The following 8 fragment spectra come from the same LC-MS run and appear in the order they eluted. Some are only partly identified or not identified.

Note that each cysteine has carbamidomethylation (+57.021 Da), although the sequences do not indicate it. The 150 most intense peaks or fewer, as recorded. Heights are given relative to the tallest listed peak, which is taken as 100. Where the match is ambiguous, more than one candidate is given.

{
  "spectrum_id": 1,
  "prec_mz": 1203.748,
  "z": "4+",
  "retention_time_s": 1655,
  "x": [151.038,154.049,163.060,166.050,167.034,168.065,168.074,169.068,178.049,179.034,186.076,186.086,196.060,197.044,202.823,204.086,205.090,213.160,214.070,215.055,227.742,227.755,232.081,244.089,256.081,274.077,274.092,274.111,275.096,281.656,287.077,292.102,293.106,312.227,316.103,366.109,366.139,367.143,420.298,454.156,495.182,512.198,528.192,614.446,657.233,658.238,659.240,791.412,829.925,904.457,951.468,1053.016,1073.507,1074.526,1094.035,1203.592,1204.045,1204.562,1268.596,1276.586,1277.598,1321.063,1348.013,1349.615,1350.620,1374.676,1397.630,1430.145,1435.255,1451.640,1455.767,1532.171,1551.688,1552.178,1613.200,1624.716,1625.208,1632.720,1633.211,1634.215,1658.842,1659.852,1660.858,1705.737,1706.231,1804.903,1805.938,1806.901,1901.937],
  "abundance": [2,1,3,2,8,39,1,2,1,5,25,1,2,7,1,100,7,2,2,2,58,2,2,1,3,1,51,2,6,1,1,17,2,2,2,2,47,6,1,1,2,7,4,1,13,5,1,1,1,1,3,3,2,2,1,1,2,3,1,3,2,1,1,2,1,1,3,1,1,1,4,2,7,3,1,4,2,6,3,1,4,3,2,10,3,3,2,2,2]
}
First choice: VLVAPPSEEANTTK with an N-glycan of about 3356 Da, composition not settled
Estimated probability: 0.90
Fragment matches:
168.065,ox HexNAc-2H2O
169.068,ox HexNAc-2H2O isotope
186.076,ox HexNAc-H2O
186.086,internal AN
204.086,ox HexNAc
205.090,ox HexNAc isotope
213.160,b2
274.092,ox NeuAc-H2O
275.096,ox NeuAc-H2O isotope
292.102,ox NeuAc
293.106,ox NeuAc isotope
312.227,b3
366.139,ox HexHexNAc
367.143,ox HexHexNAc isotope
512.198,ox HexHexNAcFuc
528.192,ox Hex2HexNAc
657.233,ox HexHexNAcNeuAc
658.238,ox HexHexNAcNeuAc isotope
659.240,ox HexHexNAcNeuAc 2nd isotope
829.925,Y1++
1073.507,y10
1455.767,Y0
1658.842,Y1
1659.852,Y1 isotope
1660.858,Y1 2nd isotope
1804.903,Y1+Fuc

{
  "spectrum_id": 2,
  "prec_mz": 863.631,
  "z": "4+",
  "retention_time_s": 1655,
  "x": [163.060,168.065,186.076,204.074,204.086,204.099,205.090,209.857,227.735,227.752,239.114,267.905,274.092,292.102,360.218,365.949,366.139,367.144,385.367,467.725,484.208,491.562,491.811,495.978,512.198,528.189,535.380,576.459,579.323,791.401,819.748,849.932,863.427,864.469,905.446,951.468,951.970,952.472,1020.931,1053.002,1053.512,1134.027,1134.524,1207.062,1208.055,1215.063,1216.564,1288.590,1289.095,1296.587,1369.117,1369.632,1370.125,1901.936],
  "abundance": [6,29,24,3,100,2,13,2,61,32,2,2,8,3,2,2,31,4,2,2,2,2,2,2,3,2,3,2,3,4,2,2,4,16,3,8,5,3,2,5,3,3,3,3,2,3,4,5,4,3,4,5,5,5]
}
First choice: THNLTNLNPDLQYR plus an N-glycan near 1753 Da; its composition is open
Estimated probability: 0.90
Fragment matches:
168.065,ox HexNAc-2H2O
186.076,ox HexNAc-H2O
204.086,ox HexNAc
205.090,ox HexNAc isotope
239.114,b2
366.139,ox HexHexNAc
367.144,ox HexHexNAc isotope
512.198,ox HexHexNAcFuc
528.189,ox Hex2HexNAc
579.323,y4
791.401,y6
849.932,Y0++
905.446,y7
951.468,Y1++
951.970,Y1++ isotope
952.472,Y1++ 2nd isotope
1053.002,Y2++
1053.512,Y2++ isotope
1134.027,Y3++
1134.524,Y3++ isotope
1215.063,Y4++
1901.936,Y1

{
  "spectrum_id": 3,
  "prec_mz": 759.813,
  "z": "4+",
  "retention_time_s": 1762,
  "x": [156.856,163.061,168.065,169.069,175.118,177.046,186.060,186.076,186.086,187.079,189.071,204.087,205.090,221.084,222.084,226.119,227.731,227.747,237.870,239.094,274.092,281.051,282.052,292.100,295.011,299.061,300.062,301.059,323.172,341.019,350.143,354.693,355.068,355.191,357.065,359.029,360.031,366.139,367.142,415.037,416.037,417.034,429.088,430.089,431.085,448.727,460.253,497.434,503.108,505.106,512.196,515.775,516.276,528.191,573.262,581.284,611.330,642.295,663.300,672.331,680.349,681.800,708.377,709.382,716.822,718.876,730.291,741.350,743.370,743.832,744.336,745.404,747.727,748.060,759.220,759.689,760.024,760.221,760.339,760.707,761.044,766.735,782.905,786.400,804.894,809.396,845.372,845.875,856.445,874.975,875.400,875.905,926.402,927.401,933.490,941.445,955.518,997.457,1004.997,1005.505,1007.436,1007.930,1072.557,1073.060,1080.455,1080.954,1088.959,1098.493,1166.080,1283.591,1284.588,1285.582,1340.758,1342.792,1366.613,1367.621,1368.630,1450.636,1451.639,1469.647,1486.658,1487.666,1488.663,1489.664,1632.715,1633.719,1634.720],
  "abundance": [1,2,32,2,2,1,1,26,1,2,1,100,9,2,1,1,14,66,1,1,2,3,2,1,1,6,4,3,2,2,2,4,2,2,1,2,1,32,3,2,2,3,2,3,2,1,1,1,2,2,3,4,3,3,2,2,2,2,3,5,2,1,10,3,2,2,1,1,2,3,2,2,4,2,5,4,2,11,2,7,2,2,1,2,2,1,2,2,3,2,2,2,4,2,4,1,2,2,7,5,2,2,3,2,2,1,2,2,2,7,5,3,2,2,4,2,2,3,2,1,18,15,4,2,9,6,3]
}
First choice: NATGMEVGWYR plus an N-glycan near 1753 Da; its composition is open
Estimated probability: 0.90
Fragment matches:
168.065,ox HexNAc-2H2O
169.069,ox HexNAc-2H2O isotope
175.118,y1
186.076,ox HexNAc-H2O
186.086,b2
187.079,ox HexNAc-H2O isotope
189.071,internal GM
204.087,ox HexNAc
205.090,ox HexNAc isotope
366.139,ox HexHexNAc
367.142,ox HexHexNAc isotope
512.196,ox HexHexNAcFuc
528.191,ox Hex2HexNAc
581.284,y4
642.295,Y0++
680.349,y5
743.832,Y1++
744.336,Y1++ isotope
809.396,y6
845.372,Y2++
845.875,Y2++ isotope
926.402,Y3++
997.457,y8
1007.436,Y4++
1007.930,Y4++ isotope
1098.493,y9
1283.591,Y0
1284.588,Y0 isotope
1285.582,Y0 2nd isotope
1486.658,Y1
1487.666,Y1 isotope
1488.663,Y1 2nd isotope
1489.664,Y1 3rd isotope
1632.715,Y1+Fuc
1633.719,Y1+Fuc isotope
1634.720,Y1+Fuc 2nd isotope

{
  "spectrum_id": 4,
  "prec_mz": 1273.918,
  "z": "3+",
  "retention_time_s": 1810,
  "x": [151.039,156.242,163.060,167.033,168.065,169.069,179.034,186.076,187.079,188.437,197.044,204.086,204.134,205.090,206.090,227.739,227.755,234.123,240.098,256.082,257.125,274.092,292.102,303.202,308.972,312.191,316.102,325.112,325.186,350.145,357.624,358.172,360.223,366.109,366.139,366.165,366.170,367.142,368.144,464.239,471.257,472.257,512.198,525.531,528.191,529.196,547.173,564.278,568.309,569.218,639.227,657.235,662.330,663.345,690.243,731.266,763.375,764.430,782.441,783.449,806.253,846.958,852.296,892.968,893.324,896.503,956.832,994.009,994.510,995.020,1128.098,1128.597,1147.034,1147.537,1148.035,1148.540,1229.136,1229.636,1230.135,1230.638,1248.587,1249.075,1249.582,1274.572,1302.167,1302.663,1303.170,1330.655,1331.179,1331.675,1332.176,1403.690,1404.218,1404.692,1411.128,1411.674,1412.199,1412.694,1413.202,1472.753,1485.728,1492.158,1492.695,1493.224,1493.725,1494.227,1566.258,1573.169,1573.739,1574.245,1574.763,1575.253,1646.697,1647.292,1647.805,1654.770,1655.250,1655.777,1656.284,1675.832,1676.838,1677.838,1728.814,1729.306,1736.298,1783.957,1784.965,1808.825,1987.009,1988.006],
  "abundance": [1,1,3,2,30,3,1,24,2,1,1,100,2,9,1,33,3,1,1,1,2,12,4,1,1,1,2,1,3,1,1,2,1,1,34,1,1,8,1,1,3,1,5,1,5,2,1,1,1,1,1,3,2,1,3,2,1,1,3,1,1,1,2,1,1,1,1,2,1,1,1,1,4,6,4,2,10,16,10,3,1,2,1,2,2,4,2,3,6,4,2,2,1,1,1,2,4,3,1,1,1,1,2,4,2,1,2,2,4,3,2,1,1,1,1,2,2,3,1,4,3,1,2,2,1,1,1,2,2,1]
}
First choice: ITQQPLTPASQVNLTCQVQK, glycosylated (about 1566 Da of glycan, composition uncertain)
Estimated probability: 0.90
Fragment matches:
168.065,ox HexNAc-2H2O
169.069,ox HexNAc-2H2O isotope
186.076,ox HexNAc-H2O
187.079,ox HexNAc-H2O isotope
204.086,ox HexNAc
205.090,ox HexNAc isotope
257.125,internal QQ
312.191,internal PLT
325.186,b3-H2O
358.172,internal TQQ
366.139,ox HexHexNAc
367.142,ox HexHexNAc isotope
368.144,ox HexHexNAc 2nd isotope
471.257,b4
472.257,b4 isotope
512.198,ox HexHexNAcFuc
528.191,ox Hex2HexNAc
529.196,ox Hex2HexNAc isotope
662.330,y5
763.375,y6
764.430,b7-H2O
782.441,b7
783.449,b7 isotope
1229.136,Y1++
1229.636,Y1++ isotope
1230.135,Y1++ 2nd isotope
1230.638,Y1++ 3rd isotope
1302.167,Y1+Fuc++
1302.663,Y1+Fuc++ isotope
1303.170,Y1+Fuc++ 2nd isotope
1472.753,y13

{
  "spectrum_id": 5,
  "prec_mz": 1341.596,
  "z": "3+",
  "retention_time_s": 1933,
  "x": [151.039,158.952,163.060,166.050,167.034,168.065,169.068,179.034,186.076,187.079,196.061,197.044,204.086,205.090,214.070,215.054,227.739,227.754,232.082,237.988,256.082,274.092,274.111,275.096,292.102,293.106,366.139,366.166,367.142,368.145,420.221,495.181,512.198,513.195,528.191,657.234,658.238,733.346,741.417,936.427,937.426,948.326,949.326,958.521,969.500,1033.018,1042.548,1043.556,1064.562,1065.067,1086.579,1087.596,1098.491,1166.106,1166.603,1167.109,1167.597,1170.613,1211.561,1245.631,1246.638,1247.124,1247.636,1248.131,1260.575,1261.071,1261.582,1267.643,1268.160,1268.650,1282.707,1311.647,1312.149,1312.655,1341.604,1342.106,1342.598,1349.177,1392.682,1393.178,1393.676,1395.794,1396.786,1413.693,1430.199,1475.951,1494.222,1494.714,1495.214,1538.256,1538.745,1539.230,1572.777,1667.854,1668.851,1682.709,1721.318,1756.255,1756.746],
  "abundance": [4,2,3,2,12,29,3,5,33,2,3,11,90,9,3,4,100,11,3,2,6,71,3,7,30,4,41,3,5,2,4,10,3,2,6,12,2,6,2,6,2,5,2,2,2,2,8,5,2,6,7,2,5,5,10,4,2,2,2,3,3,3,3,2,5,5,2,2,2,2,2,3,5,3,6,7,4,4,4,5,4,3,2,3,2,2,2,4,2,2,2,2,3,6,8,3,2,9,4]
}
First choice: unknown

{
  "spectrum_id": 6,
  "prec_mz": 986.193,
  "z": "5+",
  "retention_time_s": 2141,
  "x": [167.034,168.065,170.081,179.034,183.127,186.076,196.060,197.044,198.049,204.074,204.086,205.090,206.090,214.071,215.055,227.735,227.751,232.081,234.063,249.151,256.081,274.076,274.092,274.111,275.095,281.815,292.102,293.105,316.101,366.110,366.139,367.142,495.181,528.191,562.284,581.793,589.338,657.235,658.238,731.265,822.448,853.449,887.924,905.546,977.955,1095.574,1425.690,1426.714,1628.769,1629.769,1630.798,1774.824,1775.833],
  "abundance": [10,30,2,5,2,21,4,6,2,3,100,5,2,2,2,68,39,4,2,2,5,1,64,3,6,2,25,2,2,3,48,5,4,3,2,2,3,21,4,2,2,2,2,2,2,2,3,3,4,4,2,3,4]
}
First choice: N(+3501.23)ESLETYPLTMK
Estimated probability: 0.90
Fragment matches:
168.065,ox HexNAc-2H2O
186.076,ox HexNAc-H2O
204.086,ox HexNAc
205.090,ox HexNAc isotope
274.092,ox NeuAc-H2O
275.095,ox NeuAc-H2O isotope
292.102,ox NeuAc
293.105,ox NeuAc isotope
366.139,ox HexHexNAc
367.142,ox HexHexNAc isotope
528.191,ox Hex2HexNAc
589.338,y5
657.235,ox HexHexNAcNeuAc
658.238,ox HexHexNAcNeuAc isotope
853.449,y7
887.924,Y1+Fuc++
1095.574,y9
1425.690,Y0
1628.769,Y1
1629.769,Y1 isotope
1774.824,Y1+Fuc
1775.833,Y1+Fuc isotope

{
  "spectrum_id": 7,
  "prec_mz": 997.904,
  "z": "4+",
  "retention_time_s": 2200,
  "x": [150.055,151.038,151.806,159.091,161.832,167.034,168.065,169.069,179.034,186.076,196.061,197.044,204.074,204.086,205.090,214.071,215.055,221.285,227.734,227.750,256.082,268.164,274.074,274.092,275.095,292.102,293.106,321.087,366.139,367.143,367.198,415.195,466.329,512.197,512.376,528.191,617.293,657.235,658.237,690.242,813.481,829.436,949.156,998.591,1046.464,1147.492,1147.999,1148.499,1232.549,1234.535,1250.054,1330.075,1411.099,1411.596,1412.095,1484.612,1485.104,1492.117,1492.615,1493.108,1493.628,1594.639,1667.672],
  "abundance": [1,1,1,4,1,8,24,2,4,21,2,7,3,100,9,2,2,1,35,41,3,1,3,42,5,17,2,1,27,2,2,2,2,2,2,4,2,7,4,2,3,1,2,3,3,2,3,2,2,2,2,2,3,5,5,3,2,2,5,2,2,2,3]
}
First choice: LDWLGN(+1897.68)CSGLNDESYGYK
Estimated probability: 0.90
Fragment matches:
159.091,Imm-W
168.065,ox HexNAc-2H2O
169.069,ox HexNAc-2H2O isotope
186.076,ox HexNAc-H2O
204.086,ox HexNAc
205.090,ox HexNAc isotope
274.092,ox NeuAc-H2O
275.095,ox NeuAc-H2O isotope
292.102,ox NeuAc
293.106,ox NeuAc isotope
366.139,ox HexHexNAc
367.143,ox HexHexNAc isotope
367.198,y3
415.195,b3
512.197,ox HexHexNAcFuc
528.191,ox Hex2HexNAc
617.293,y5
657.235,ox HexHexNAcNeuAc
658.237,ox HexHexNAcNeuAc isotope
1147.492,Y1++
1147.999,Y1++ isotope
1148.499,Y1++ 2nd isotope
1232.549,y11
1330.075,Y3++
1411.099,Y4++
1411.596,Y4++ isotope
1412.095,Y4++ 2nd isotope
1492.117,Y5++
1492.615,Y5++ isotope
1493.108,Y5++ 2nd isotope

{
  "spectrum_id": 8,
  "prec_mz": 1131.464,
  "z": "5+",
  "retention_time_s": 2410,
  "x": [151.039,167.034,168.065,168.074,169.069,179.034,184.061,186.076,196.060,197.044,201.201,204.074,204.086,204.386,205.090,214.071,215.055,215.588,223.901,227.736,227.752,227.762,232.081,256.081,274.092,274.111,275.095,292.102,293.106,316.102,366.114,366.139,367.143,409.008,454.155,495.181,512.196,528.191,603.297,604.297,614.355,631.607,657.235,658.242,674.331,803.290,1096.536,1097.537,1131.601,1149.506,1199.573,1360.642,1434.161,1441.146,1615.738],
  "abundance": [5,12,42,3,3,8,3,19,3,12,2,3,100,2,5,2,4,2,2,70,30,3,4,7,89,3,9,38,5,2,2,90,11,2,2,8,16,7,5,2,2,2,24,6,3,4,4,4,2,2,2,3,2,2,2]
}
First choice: unknown

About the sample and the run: Proteolysis was carried out with trypsin. The fragmentation method was HCD.